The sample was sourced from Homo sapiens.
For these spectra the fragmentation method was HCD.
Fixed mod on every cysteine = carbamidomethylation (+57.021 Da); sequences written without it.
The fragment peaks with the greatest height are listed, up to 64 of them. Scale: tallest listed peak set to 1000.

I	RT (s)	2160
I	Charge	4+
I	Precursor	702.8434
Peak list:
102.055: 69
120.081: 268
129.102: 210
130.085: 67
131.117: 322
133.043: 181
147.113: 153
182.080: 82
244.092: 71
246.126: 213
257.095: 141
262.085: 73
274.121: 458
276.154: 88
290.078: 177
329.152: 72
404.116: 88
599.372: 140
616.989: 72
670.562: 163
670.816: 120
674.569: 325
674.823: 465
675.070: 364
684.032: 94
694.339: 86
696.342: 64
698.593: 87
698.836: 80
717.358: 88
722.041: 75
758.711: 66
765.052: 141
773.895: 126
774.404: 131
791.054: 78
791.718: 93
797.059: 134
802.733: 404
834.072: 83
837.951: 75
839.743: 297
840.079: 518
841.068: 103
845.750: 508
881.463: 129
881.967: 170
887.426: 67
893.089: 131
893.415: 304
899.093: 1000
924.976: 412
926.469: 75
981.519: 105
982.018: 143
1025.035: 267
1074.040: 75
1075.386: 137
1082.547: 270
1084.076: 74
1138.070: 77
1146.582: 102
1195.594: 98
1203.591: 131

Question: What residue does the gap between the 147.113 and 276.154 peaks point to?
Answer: The gap equals 129.041 and corresponds to glutamate (E), which has a residue mass of 129.043.

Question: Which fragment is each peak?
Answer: 102.055 = imm. E | 129.102 = y1-H2O | 130.085 = y1-NH3 | 133.043 = imm. C(cam) | 147.113 = y1 | 244.092 = EN internal | 246.126 = a2 | 262.085 = CE-CO internal | 274.121 = b2 | 276.154 = y2 | 290.078 = CE internal | 599.372 = y5 | 616.989 = y15 3+ | 674.569 = y22 4+ | 674.823 = y22 4+ isotope | 675.070 = y22 4+ 2nd isotope | 698.593 = prec-NH3 4+ | 717.358 = y11 2+ | 722.041 = y18 3+ | 773.895 = y12 2+ | 802.733 = y20 3+ | 837.951 = y13 2+ | 845.750 = y21 3+ | 881.463 = y14 2+ | 881.967 = y14 2+ isotope | 899.093 = y22 3+ | 924.976 = y15 2+ | 981.519 = y16 2+ | 982.018 = y16 2+ isotope | 1025.035 = y17 2+ | 1074.040 = y18-NH3 2+ | 1082.547 = y18 2+ | 1138.070 = y19-NH3 2+ | 1146.582 = y19 2+ | 1203.591 = y20 2+

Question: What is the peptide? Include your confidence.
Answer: ICENQDSISSKLKECCEKPLLEK
Estimated confidence: confident
Other possibilities: nothing close